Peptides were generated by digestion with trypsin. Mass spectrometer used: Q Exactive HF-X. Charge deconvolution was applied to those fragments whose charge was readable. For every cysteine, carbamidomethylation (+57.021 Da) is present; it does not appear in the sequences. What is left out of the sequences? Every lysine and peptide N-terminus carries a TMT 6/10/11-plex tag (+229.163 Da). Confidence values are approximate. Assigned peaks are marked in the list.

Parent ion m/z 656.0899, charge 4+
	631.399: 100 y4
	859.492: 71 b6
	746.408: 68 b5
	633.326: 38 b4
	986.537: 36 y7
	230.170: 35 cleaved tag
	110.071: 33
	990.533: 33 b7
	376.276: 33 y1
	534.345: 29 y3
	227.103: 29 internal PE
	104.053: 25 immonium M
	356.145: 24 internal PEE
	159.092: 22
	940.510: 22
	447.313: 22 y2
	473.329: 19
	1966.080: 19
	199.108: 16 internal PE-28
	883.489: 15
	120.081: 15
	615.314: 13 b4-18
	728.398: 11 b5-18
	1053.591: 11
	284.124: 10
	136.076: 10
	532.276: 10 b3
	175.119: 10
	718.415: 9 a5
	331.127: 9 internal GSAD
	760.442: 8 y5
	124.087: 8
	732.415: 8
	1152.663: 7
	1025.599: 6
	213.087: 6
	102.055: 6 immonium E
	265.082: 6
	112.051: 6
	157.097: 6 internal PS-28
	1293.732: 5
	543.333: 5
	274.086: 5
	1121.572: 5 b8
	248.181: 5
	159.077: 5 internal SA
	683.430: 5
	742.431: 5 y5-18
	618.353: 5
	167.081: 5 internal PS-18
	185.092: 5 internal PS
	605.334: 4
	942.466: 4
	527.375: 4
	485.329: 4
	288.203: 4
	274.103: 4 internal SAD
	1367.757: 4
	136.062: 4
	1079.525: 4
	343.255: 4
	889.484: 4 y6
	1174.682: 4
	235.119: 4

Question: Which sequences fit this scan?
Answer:
1) NGMTLLMMGSADALPEEPSAK: 99%

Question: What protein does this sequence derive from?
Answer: Ubiquitin carboxyl-terminal hydrolase 14 (USP14, P54578), residues 65 to 85.